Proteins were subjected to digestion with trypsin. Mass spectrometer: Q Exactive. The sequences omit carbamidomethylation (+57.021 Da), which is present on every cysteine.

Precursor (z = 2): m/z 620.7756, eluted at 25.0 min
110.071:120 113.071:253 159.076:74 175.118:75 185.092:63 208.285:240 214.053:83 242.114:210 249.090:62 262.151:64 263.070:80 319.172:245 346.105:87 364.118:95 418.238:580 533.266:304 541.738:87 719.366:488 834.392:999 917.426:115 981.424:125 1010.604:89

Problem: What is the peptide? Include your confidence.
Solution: ASTM[Oxidation]DVSDVGSR
Posterior probability: 99%
Next best: none in contention

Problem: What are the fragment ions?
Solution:
159.08  b2
175.12  y1
242.11  b3-H2O
249.09  int TM[Oxidation]
262.15  y2
263.07  int M[Oxidation]D
319.17  y3
346.11  int TM[Oxidation]D-H2O
364.12  int TM[Oxidation]D
418.24  y4
533.27  y5
541.74  y10²⁺
719.37  y7
834.39  y8
917.43  y9-CH4SO
981.42  y9

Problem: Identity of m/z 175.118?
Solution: The ion at m/z 175.118 is y1, corresponding to the last residue (R), charge 1+.

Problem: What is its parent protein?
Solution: N-acetylmuramoyl-L-alanine amidase (RAM_03850, A0A9R0NRJ0), residues 472 to 483.